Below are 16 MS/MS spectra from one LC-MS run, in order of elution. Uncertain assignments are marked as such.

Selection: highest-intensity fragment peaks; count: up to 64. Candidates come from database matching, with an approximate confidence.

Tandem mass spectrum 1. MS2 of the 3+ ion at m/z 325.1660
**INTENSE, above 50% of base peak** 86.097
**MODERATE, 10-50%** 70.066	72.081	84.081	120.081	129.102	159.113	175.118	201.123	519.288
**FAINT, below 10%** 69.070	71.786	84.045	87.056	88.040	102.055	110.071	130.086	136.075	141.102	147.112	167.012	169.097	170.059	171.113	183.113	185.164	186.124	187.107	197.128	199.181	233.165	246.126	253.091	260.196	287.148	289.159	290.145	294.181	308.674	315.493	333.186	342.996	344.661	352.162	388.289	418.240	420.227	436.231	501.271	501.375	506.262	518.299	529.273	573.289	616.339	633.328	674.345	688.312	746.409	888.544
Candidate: SVVDHFNR
Confidence in the match: 90%
Explained peaks: Imm-F at 120.081 | Imm-V at 72.081 | a2 at 159.113 | y1 at 175.118 | Imm-H at 110.071 | y4 at 573.289 | y3 at 436.231 | Imm-D at 88.040 | y5 at 688.312 | b2 at 187.107 | b2-H2O at 169.097 | Imm-N at 87.056 | y4++ at 287.148 | y5++ at 344.661 | y2 at 289.159

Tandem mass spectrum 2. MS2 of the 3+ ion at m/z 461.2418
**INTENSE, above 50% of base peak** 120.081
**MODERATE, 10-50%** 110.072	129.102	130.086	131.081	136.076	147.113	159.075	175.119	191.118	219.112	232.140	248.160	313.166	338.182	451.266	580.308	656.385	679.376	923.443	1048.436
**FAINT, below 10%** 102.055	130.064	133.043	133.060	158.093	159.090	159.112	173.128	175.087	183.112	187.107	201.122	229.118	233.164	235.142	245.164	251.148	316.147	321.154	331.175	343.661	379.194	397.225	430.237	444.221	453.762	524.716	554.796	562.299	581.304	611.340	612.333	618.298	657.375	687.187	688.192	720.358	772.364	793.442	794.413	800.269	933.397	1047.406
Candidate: KW(+15.99)KEDVELYR
Confidence in the match: 75%
Alternative assignments: something else 25%
Explained peaks: y4 at 580.308 | y3 at 451.266 | y1 at 175.119 | y2 at 338.182 | b2-H2O at 313.166 | y5 at 679.376 | y7 at 923.443 | Imm-Y at 136.076 | y4-H2O at 562.299 | y2-NH3 at 321.154 | b5-NH3++ at 343.661 | Imm-E at 102.055 | y1-NH3 at 158.093 | Imm-W at 159.090 | b2 at 331.175

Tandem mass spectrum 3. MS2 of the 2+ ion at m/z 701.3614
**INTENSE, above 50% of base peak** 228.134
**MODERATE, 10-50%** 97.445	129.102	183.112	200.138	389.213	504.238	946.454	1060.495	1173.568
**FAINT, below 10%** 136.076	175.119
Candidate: ININTNNIDGNAK at M+1
Confidence in the match: 90%
Protein's organism: Plasmodium berghei
Explained peaks: b2 at 228.134 | y9 at 946.454 | y10 at 1060.495 | a2 at 200.138 | y4 at 389.213 | y1-H2O at 129.102 | y5 at 504.238

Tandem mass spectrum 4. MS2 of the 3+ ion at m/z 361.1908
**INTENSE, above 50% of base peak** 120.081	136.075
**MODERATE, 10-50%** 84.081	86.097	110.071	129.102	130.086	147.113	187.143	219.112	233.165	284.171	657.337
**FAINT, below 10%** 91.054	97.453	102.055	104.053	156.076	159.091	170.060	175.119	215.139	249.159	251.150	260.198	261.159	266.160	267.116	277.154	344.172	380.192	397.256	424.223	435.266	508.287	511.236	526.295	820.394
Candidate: FLYMEIHK at M+1
Confidence in the match: 99%
Explained peaks: Imm-F at 120.081 | Imm-Y at 136.075 | Imm-L/I at 86.097 | y1 at 147.113 | a2 at 233.165 | Imm-K-NH3 at 84.081 | Imm-H at 110.071 | y2 at 284.171 | y5 at 657.337 | y1-H2O at 129.102 | y1-NH3 at 130.086 | y2-H2O at 266.160 | y4 at 526.295 | int(LY-CO) at 249.159 | y3 at 397.256 | y4-H2O at 508.287 | int(IH) at 251.150 | Imm-M at 104.053 | b2 at 261.159 | y6 at 820.394 | int(EIH) at 380.192 | int(LY) at 277.154 | Imm-E at 102.055 | b3 at 424.223

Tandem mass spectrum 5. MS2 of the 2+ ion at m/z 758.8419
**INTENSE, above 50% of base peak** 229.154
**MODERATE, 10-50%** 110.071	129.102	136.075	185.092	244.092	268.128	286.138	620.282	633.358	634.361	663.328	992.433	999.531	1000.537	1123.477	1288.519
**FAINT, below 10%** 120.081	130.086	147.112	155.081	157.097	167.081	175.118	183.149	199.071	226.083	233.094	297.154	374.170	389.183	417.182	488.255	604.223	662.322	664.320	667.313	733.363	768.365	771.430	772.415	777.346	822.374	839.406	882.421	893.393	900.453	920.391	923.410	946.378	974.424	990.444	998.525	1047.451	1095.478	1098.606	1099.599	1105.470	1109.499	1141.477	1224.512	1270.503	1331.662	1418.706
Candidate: ENVDNLHTSMM(+15.99)PL
Confidence in the match: 75%
Alternative assignments: something else 25%
Explained peaks: y2 at 229.154 | b2 at 244.092 | b11 at 1288.519 | b10-H2O at 1123.477 | Imm-H at 110.071 | b9-H2O at 992.433 | b11-H2O at 1270.503 | b10 at 1141.477 | b7 at 822.374 | b8 at 923.410 | b2-H2O at 226.083 | b6-H2O at 667.313 | y7-CH4SO at 768.365

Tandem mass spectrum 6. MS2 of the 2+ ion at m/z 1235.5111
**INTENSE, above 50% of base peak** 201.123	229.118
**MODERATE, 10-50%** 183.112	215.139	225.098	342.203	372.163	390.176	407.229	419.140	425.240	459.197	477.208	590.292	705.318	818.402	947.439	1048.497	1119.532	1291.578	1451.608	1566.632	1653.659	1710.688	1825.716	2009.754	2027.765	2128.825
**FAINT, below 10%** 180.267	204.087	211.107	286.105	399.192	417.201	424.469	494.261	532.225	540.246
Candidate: EVITSDDGSDC(+57.02)GDATELDISHSF
Confidence in the match: 99%
Explained peaks: b2 at 229.118 | a2 at 201.123 | y16 at 1710.688 | y6 at 705.318 | y12 at 1291.578 | y14 at 1566.632 | y4 at 477.208 | y3 at 390.176 | y13 at 1451.608 | y5 at 590.292 | int(SH) at 225.098 | y10 at 1119.532 | y20 at 2128.825 | y17 at 1825.716 | y9 at 1048.497 | y7 at 818.402 | y19 at 2027.765 | y8 at 947.439 | y15 at 1653.659 | int(TSDD) at 419.140 | b3 at 342.203 | y4-H2O at 459.197 | int(IT) at 215.139 | b4-H2O at 425.240 | y3-H2O at 372.163 | y19-H2O at 2009.754 | b2-H2O at 211.107

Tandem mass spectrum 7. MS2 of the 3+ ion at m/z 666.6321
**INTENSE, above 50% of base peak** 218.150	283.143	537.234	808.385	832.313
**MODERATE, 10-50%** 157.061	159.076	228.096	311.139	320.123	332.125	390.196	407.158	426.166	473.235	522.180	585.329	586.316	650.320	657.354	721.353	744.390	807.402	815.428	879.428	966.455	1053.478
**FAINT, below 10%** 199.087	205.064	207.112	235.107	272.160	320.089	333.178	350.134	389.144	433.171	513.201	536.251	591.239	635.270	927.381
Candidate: YFDSFGDLSSASAIM(+15.99)GN(+0.98)AK
Confidence in the match: 99%
Explained peaks: a2 at 283.143 | y8 at 808.385 | b7 at 832.313 | y2 at 218.150 | y5 at 537.234 | y6 at 650.320 | y8-CH4SO at 744.390 | y4 at 390.196 | int(FGD) at 320.123 | y7 at 721.353 | b3 at 426.166 | y7-CH4SO at 657.354 | b2 at 311.139 | y9 at 879.428 | y11 at 1053.478 | y10 at 966.455 | y6-CH4SO at 586.316 | y5-CH4SO at 473.235 | int(FDS-H2O) at 332.125 | int(SA) at 159.076 | int(DSFG) at 407.158 | y9-CH4SO at 815.428 | int(SF-CO) at 207.112 | int(FDS) at 350.134 | b8-H2O at 927.381 | int(SF) at 235.107 | int(M(+15.99)G) at 205.064 | int(M(+15.99)GN(+0.98)) at 320.089 | b4 at 513.201 | y3 at 333.178 | int(SAI) at 272.160

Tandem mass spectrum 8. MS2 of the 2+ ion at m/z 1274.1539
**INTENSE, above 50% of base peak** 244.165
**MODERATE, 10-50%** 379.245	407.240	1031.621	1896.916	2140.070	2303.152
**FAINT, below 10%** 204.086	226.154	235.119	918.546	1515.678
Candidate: GLVHPLSTLISSSQTC(+57.02)QYTLDPK at M+2
Confidence in the match: 40%
Alternative assignments: GLVHPLSTLISSSQTC(+57.02)Q(+0.98)YTLDPK at M+1 10%; GLVHPLSTLISSSQ(+0.98)TC(+57.02)QYTLDPK at M+1 10%; something else 40%
Deamidation and a 13C precursor both add about 1 Da.
Explained peaks, taking the likeliest candidate: y2 at 244.165 | b4 at 407.240 | a4 at 379.245 | b10 at 1031.621 | b9 at 918.546 | y2-H2O at 226.154 | int(HP) at 235.119

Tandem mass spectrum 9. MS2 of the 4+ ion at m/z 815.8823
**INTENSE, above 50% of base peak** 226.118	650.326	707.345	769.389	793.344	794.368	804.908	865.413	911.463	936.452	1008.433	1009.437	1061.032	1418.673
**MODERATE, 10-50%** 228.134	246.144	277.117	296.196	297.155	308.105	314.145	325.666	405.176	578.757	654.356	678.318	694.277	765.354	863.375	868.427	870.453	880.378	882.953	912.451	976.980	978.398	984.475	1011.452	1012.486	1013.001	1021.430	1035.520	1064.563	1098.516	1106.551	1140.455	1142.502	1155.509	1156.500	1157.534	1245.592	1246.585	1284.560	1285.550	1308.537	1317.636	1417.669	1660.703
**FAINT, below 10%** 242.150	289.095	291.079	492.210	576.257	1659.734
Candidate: unknown

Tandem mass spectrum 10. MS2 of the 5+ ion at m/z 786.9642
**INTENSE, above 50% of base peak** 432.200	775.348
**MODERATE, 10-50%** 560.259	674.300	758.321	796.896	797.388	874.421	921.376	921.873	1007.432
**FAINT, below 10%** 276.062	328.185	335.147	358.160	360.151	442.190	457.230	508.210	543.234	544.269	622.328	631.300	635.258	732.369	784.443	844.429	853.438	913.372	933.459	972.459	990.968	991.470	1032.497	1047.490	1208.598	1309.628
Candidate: HTYLLRPSQFYGELC(+57.02)DLSDKEVEDC(+57.02)VTNQPC(+57.02)R at M+1
Confidence in the match: 90%
Explained peaks: y3 at 432.200 | y6 at 775.348 | y5 at 674.300 | b13++ at 796.896 | y4 at 560.259 | y6-NH3 at 758.321 | y7 at 874.421 | b16++ isotope at 991.470 | int(EVE) at 358.160 | b14-H2O++ at 844.429 | y4-NH3 at 543.234 | b14++ at 853.438 | b15++ at 933.459 | int(C(+57.02)D) at 276.062 | b17++ at 1047.490 | b6 at 784.443 | b16++ at 990.968 | b12++ at 732.369 | b10++ at 622.328 | y2 at 335.147

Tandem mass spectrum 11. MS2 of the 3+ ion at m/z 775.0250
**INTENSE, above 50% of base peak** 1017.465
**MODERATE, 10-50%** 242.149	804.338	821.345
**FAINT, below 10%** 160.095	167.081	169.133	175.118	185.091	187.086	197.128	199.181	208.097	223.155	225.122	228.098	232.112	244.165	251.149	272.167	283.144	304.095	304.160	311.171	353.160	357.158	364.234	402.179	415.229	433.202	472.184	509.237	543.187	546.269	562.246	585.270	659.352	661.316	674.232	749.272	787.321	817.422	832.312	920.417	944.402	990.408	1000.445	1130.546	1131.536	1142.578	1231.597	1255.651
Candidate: IQC(+57.02)VDGMWTTLPVC(+57.02)VEEER at M+1
Confidence in the match: 99%
Explained peaks: y8 at 1017.465 | y6 at 821.345 | b7 at 804.338 | b2 at 242.149 | int(PV-CO) at 169.133 | y1 at 175.118 | y7 at 920.417 | y2 at 304.160 | y8++ at 509.237 | y9 at 1130.546 | int(PV) at 197.128 | y10 at 1231.597 | y5 at 661.316 | int(PVC(+57.02)) at 357.158 | y4 at 562.246 | b3 at 402.179 | b2-NH3 at 225.122 | y3 at 433.202 | y8-NH3 at 1000.445 | b8 at 990.408 | int(PVC(+57.02)VE) at 585.270 | y3-H2O++ at 208.097 | int(DGM) at 304.095

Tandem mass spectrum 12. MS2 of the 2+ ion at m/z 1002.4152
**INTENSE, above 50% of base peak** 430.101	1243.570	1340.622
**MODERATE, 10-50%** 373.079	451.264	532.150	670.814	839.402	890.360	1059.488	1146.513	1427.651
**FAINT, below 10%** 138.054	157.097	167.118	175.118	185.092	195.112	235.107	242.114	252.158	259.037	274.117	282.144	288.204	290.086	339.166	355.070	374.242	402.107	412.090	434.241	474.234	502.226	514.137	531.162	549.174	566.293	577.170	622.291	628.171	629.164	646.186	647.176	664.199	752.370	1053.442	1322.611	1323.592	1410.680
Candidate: C(+39.99)DNGFSPPSGYSWDYLR
Confidence in the match: 75%
Alternative assignments: something else 25%
Explained peaks: y11 at 1340.622 | b4 at 430.101 | y10 at 1243.570 | y12 at 1427.651 | y11++ at 670.814 | y3 at 451.264 | b3 at 373.079 | y6 at 839.402 | y9 at 1146.513 | y8 at 1059.488 | y4 at 566.293 | a5 at 549.174 | y5 at 752.370 | y1 at 175.118 | int(PPSGY) at 502.226 | int(FS) at 235.107 | b6-H2O at 646.186 | y11-H2O at 1322.611 | int(SPP) at 282.144 | int(SP-CO) at 157.097 | b4-H2O at 412.090 | int(SW) at 274.117 | y10++ at 622.291 | a4 at 402.107 | b6-NH3 at 647.176 | y11-NH3 at 1323.592 | b6 at 664.199 | y2 at 288.204 | int(SP) at 185.092 | b5 at 577.170 | b2 at 259.037 | int(PPSG) at 339.166 | b3-H2O at 355.070 | int(PP) at 195.112 | y3-NH3 at 434.241 | int(PSG) at 242.114 | int(PP-CO) at 167.118

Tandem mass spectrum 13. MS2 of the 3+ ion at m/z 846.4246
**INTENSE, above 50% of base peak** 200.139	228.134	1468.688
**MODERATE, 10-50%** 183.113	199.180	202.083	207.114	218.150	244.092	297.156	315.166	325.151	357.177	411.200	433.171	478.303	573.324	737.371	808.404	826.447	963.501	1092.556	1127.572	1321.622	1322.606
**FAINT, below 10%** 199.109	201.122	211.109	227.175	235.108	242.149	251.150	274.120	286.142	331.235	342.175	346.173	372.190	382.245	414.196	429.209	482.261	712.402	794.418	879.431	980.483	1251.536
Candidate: NLNSLGIDQIFNDEHGGYAFLAK at M+1
Confidence in the match: 99%
Protein's organism: Plasmodium berghei
Explained peaks: a2 at 200.139 | b2 at 228.134 | y13 at 1468.688 | int(DQ) at 244.092 | y2 at 218.150 | y8 at 826.447 | y12 at 1321.622 | b3-NH3 at 325.151 | int(NS) at 202.083 | int(LNS-H2O) at 297.156 | y9 at 963.501 | y10 at 1092.556 | b4-H2O at 411.200 | int(IDQ) at 357.177 | int(LNS) at 315.166 | y4 at 478.303 | int(YA-CO) at 207.114 | b2-NH3 at 211.109 | int(NSLG) at 372.190 | b4 at 429.209 | y2-NH3 at 201.122 | int(YA) at 235.108 | y9++ at 482.261 | b3 at 342.175 | int(GIDQ) at 414.196 | b7 at 712.402 | int(QI) at 242.149 | y3 at 331.235 | int(GID) at 286.142

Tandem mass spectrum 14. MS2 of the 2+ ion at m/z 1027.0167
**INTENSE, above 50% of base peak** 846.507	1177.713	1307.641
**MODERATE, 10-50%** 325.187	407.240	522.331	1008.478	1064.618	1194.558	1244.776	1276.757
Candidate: GC(+57.02)GEQNMVLFAPNIYVLK
Confidence in the match: 90%
Explained peaks: y10 at 1177.713 | y7 at 846.507 | y9 at 1064.618 | int(PNI) at 325.187 | y11 at 1276.757 | y4 at 522.331

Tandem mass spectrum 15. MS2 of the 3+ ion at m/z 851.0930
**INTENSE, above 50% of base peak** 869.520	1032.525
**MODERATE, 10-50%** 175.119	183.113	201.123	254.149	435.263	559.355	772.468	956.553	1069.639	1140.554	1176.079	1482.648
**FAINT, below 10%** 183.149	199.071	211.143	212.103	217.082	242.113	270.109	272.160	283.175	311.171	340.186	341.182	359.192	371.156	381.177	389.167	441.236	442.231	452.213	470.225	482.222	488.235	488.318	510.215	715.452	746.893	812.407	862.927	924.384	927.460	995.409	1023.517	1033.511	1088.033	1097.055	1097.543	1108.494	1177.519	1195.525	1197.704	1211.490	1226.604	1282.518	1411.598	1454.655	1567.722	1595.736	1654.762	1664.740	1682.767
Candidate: VTASEPLETMGSEGALSPGGVASLLR, carrying a sodium ion in place of a proton (+21.982 Da) at an undetermined site
Confidence in the match: 90%
Explained peaks: y9 at 869.520 | y21++ at 1032.525 | y10 at 956.553 | y24++ at 1176.079 | y8 at 772.468 | b2-H2O at 183.113 | y9++ at 435.263 | b3-H2O at 254.149 | y23++ at 1140.554 | b2 at 201.123 | b15 at 1482.648 | y11 at 1069.639 | y5 at 559.355 | y1 at 175.119 | y7 at 715.452 | b17 at 1682.767 | b4-H2O at 341.182 | y25++ at 1226.604 | y13 at 1197.704 | b5-H2O at 470.225 | y18++ at 862.927 | y22++ at 1097.055 | int(SPG) at 242.113 | int(EPL) at 340.186 | int(SE) at 217.082 | int(PGGV) at 311.171 | a17 at 1654.762 | y4 at 488.318 | y19++ at 927.460 | b5 at 488.235 | b4 at 359.192 | int(TASE) at 389.167 | int(PL) at 211.143 | a16 at 1567.722 | y21-H2O++ at 1023.517 | b16 at 1595.736 | int(PGG) at 212.103 | int(PL-CO) at 183.149 | y22-H2O++ at 1088.033 | int(SE-H2O) at 199.071 | b14 at 1411.598 | y17++ at 812.407 | b3 at 272.160 | b17-H2O at 1664.740 | int(PLET) at 441.236 | y16++ at 746.893

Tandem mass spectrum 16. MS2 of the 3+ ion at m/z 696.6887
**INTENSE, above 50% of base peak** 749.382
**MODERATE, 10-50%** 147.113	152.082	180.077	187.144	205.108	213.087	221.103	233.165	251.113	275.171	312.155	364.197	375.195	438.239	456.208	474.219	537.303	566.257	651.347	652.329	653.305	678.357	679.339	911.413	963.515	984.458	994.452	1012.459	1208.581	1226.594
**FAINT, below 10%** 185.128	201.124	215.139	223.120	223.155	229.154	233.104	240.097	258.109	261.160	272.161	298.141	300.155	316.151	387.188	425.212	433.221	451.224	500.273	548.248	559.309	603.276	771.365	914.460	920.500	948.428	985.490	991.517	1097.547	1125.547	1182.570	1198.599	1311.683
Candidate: FLEQELETITIPDVYGAK with a sodium ion in place of a proton (+21.982 Da) (unlocalised)
Confidence in the match: 90%
Explained peaks: y7 at 749.382 | a2 at 233.165 | b8 at 1012.459 | b10-H2O at 1208.581 | y4 at 438.239 | y5 at 537.303 | b10 at 1226.594 | y9 at 963.515 | y3 at 275.171 | y6 at 652.329 | y7++ at 375.195 | b8-H2O at 994.452 | int(PD) at 213.087 | b7 at 911.413 | y1 at 147.113 | int(TI-CO) at 187.144 | int(PDV) at 312.155 | a9 at 1097.547 | b2 at 261.160 | a10 at 1198.599 | b9 at 1125.547 | y16++ at 914.460 | y2-NH3 at 201.124 | int(QE) at 258.109 | int(TI) at 215.139 | int(PDVYGA) at 603.276 | int(QE-H2O) at 240.097

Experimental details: Proteins were cut into peptides with trypsin. These spectra were measured on Q Exactive Plus.